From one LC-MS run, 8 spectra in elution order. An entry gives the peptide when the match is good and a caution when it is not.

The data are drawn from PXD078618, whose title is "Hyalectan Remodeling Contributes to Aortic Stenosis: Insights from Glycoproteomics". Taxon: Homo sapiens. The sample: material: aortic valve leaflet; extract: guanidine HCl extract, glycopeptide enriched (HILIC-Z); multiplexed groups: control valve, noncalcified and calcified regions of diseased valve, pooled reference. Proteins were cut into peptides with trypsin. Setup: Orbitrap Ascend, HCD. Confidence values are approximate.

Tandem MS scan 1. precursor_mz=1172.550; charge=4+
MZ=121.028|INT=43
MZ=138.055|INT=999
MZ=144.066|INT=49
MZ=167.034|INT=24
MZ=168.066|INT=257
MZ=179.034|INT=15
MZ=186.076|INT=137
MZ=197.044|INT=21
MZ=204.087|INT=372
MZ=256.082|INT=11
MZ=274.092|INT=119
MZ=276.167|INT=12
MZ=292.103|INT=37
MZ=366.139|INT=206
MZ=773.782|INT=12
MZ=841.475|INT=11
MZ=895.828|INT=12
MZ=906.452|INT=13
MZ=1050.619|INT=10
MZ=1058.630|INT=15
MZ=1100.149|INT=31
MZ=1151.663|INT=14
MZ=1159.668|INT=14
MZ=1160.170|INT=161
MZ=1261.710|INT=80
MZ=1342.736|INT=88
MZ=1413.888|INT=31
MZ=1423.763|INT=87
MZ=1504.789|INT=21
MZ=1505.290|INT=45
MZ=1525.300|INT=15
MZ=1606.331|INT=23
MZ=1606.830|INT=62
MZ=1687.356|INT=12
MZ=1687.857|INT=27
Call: [TMTpro]-K[TMTpro]K[TMTpro]EDALN[Glycan:HexNAc5Hex6NeuAc2]ETR selected as M+1
Estimated probability: 90%
Competing matches: none
Formula: C171[13C]21H320N26[15N]6O99 | Matched intensity: 89% | Order taken from the database: K1-D4, A5-E8, T9-R10
Assigned peaks: 276.167 is y2, 1413.888 is b4, 138.055 is HexNAc fragment, 144.066 is HexNAc fragment, 168.066 is HexNAc-2H2O, 186.076 is HexNAc-H2O, 204.087 is HexNAc, 274.092 is NeuAc-H2O, 292.103 is NeuAc, 366.139 is HexHexNAc, 773.782 is Y1 3+, 841.475 is Y2 3+, 1058.630 is Y0 2+, 1160.170 is Y1 2+, 1261.710 is Y2 2+, 1342.736 is Y3 2+, 1423.763 is Y4 2+, 1504.789 is Y5 2+, 1505.290 is Y5 2+ isotope

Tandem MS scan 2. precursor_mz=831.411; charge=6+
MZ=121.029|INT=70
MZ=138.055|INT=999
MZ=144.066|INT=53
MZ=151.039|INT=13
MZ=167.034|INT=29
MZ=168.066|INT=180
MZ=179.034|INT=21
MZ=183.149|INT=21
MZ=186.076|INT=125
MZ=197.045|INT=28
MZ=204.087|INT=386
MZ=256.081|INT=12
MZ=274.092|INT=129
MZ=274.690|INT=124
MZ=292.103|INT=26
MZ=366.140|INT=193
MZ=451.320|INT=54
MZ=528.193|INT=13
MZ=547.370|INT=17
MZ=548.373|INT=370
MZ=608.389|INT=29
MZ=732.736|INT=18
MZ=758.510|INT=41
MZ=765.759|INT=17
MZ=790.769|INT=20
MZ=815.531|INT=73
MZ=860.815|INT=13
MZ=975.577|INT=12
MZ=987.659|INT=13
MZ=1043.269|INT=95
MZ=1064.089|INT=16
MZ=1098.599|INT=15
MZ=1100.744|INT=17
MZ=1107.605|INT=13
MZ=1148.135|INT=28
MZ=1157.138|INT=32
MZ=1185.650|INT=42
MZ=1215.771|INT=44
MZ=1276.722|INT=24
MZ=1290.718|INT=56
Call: unknown

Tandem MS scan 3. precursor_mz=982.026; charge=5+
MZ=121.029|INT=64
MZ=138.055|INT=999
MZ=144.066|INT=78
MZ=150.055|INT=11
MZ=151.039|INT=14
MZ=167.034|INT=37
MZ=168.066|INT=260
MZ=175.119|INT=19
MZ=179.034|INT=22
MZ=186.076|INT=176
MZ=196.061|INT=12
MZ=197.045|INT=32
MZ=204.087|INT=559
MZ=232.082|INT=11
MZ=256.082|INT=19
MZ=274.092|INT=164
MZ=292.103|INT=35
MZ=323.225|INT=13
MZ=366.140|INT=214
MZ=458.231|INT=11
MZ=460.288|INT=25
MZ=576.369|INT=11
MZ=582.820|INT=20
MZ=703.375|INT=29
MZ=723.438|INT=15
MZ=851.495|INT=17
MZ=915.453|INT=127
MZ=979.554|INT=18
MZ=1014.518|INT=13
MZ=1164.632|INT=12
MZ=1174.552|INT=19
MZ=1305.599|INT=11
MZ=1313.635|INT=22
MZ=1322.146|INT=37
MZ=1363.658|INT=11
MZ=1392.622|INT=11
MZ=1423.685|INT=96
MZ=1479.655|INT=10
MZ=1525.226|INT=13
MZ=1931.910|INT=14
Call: [TMTpro]-GLTFQQNASSMC[Carbamidomethyl]VPDQDTAIR carrying about 2263 Da of N-glycan of unsettled composition
Estimated probability: 90%
Competing matches: none
Assigned peaks: 175.119 is y1, 460.288 is y4, 703.375 is y6, 915.453 is y8, 458.231 is y8 2+, 1014.518 is y9, 1174.552 is y10, 1305.599 is y11, 1392.622 is y12, 1479.655 is y13, 576.369 is b3, 723.438 is b4, 851.495 is b5, 979.554 is b6, 1164.632 is b8, 138.055 is HexNAc fragment, 144.066 is HexNAc fragment, 168.066 is HexNAc-2H2O, 186.076 is HexNAc-H2O, 204.087 is HexNAc, 274.092 is NeuAc-H2O, 292.103 is NeuAc, 366.140 is HexHexNAc, 1322.146 is Y0 2+, 1423.685 is Y1 2+, 1525.226 is Y2 2+

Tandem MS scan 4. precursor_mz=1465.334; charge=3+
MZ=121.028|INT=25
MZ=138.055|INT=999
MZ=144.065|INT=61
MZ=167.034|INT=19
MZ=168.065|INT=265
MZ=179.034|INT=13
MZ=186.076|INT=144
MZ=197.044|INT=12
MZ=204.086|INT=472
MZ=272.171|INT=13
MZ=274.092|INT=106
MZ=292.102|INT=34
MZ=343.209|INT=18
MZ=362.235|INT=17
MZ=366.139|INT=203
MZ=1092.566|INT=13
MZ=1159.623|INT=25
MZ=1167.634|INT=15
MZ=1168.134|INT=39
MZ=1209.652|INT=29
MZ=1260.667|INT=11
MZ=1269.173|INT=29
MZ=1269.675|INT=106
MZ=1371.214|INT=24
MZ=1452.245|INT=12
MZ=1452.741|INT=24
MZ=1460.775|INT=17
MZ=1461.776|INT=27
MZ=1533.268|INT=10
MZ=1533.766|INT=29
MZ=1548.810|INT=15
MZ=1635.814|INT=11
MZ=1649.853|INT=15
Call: [TMTpro]-GPNLTSPASITFTTGLEAPR plus an N-glycan near 2060 Da; its composition is open
Estimated probability: 90%
Competing matches: none
Assigned peaks: 272.171 is y2, 343.209 is y3, 1092.566 is y10, 1460.775 is y14, 362.235 is b1, 138.055 is HexNAc fragment, 144.065 is HexNAc fragment, 168.065 is HexNAc-2H2O, 186.076 is HexNAc-H2O, 204.086 is HexNAc, 274.092 is NeuAc-H2O, 292.102 is NeuAc, 366.139 is HexHexNAc, 1167.634 is Y0 2+, 1269.173 is Y1 2+, 1168.134 is Y0 2+ isotope, 1461.776 is y14 isotope

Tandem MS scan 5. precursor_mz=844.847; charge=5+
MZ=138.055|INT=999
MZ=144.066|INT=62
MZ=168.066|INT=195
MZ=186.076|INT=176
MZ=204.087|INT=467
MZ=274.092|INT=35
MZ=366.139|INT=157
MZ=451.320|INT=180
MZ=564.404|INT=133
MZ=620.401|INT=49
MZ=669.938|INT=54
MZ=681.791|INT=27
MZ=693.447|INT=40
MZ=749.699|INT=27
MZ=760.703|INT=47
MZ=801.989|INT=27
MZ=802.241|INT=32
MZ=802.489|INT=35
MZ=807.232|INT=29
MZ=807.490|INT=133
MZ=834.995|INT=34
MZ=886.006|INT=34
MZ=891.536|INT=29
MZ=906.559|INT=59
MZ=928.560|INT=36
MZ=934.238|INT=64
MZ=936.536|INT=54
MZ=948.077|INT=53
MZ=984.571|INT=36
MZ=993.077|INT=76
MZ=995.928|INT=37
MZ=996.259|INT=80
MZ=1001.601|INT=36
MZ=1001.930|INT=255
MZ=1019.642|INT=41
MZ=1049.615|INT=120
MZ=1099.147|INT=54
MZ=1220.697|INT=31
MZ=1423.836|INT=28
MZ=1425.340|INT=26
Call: [TMTpro]-IFLK[TMTpro]EVN[Glycan:HexNAc3Hex5]DTLLVNELK[TMTpro]
Estimated probability: 90%
Competing matches: none
Formula: C165[13C]21H310N26[15N]6O75 | Matched intensity: 78% | Order taken from the database: I1-E5, N7-T9
Assigned peaks: 451.320 is y1, 564.404 is y2, 693.447 is y3, 807.490 is y4, 906.559 is y5, 1019.642 is y6, 620.401 is b5 2+, 669.938 is b6 2+, 834.995 is b9 2+, 891.536 is b10 2+, 948.077 is b11 2+, 138.055 is HexNAc fragment, 144.066 is HexNAc fragment, 168.066 is HexNAc-2H2O, 186.076 is HexNAc-H2O, 204.087 is HexNAc, 366.139 is HexHexNAc, 934.238 is Y0 3+, 1001.930 is Y1 3+

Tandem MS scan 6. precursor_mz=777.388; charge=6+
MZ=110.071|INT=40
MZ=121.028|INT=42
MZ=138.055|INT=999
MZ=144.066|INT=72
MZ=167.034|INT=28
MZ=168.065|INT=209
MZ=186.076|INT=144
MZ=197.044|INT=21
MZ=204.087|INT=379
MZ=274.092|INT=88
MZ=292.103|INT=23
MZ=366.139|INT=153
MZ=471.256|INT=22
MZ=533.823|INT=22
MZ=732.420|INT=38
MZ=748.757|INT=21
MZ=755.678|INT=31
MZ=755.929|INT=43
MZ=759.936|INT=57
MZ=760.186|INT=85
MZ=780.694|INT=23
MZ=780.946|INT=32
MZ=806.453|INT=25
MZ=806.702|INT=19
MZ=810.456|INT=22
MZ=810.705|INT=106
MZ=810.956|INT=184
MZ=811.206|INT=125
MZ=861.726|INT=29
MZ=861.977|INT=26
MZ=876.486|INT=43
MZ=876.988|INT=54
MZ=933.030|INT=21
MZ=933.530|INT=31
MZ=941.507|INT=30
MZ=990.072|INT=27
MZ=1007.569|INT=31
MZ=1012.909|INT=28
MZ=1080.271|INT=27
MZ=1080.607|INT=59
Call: no peptide assigned

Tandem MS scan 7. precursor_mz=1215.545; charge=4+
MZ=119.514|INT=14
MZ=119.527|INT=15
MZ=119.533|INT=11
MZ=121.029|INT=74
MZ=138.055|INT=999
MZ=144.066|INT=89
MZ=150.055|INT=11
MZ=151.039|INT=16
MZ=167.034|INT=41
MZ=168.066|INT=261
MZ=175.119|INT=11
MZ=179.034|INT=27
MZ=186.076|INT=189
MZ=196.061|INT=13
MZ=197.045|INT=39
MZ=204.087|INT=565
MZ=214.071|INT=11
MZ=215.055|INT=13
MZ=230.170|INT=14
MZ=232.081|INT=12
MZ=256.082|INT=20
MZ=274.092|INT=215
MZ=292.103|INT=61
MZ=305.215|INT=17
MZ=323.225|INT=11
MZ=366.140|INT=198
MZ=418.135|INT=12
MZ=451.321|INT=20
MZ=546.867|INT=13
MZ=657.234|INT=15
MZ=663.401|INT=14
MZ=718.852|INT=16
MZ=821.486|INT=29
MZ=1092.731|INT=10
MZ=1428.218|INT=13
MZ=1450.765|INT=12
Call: no peptide assigned

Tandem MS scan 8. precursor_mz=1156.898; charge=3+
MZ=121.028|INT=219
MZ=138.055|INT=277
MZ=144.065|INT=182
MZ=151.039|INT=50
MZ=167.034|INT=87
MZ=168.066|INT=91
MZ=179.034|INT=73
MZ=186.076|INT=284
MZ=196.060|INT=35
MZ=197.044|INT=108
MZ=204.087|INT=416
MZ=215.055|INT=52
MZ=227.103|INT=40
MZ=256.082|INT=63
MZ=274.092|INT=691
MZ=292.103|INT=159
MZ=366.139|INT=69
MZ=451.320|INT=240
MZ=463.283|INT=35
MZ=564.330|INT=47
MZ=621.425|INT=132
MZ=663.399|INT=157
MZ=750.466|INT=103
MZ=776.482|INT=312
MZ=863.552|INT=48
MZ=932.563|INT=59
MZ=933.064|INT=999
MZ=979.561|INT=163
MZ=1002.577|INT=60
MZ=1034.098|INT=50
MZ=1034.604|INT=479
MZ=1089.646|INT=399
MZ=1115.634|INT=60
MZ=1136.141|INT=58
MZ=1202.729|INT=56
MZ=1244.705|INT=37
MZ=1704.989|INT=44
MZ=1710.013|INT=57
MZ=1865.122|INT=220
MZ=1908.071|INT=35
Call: [TMTpro]-SATVIPEIEGIK[TMTpro] + O-linked sugar of composition HexNAc2Hex2NeuAc3 (+1603.551 Da) (site open)
Estimated probability: 90%
Competing matches: none
Assigned peaks: 451.320 is y1, 621.425 is y3, 750.466 is y4, 863.552 is y5, 1089.646 is y7, 1202.729 is y8, 463.283 is b2, 564.330 is b3, 663.399 is b4, 776.482 is b5, 1002.577 is b7, 1244.705 is b9, 138.055 is HexNAc fragment, 144.065 is HexNAc fragment, 168.066 is HexNAc-2H2O, 186.076 is HexNAc-H2O, 204.087 is HexNAc, 274.092 is NeuAc-H2O, 292.103 is NeuAc, 366.139 is HexHexNAc, 933.064 is Y0 2+, 1034.604 is Y1 2+, 1865.122 is Y0, 227.103 is int PE